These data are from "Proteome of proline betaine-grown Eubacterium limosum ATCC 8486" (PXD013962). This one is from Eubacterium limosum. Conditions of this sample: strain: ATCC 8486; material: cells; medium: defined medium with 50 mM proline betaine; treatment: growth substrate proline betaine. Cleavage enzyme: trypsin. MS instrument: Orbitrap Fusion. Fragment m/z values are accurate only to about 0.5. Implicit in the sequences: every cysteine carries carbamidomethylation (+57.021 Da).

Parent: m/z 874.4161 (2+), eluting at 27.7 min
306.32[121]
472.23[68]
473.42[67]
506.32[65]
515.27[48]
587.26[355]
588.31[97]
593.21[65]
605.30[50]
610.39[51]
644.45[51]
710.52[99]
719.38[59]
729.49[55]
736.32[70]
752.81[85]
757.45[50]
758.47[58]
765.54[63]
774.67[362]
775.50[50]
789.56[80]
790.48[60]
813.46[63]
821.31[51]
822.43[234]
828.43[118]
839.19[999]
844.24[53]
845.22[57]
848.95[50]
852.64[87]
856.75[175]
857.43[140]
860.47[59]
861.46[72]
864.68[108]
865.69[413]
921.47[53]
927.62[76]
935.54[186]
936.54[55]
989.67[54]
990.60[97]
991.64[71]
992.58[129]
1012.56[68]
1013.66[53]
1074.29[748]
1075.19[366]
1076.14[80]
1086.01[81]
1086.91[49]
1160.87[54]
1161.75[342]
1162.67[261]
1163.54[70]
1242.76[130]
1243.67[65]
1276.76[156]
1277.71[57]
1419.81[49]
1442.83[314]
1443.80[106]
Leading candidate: AERDDLIAQTEAEMR (prob. 0.99)
Theoretical neutral mass: 1746.8207 Da
Share of listed intensity explained: 53%
Bonds covered: 9 of 14
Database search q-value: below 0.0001
Neutral mass: 1746.818 Da
Order not shown by the fragments: R3-D4, T10-E11, A12-E13, M14-R15
Fragment ions: y14^2 = 839.19; precursor-18^2 = 865.69; y13^2 = 774.67; b5 = 587.26; y10 = 1161.75; b13 = 1442.83; y10 M+1 = 1162.67; y8 = 935.54; y11 = 1276.76; b11 = 1242.76; y2 = 306.32; y7 = 864.68; b13 M+1 = 1443.80; b5 M+1 = 588.31; b9 = 1012.56; b4 = 472.23; b11 M+1 = 1243.67; y4 = 506.32; b7 = 813.46; y13-18^2 = 765.54; y6-17 = 719.38; y11 M+1 = 1277.71; y8 M+1 = 936.54; b9 M+1 = 1013.66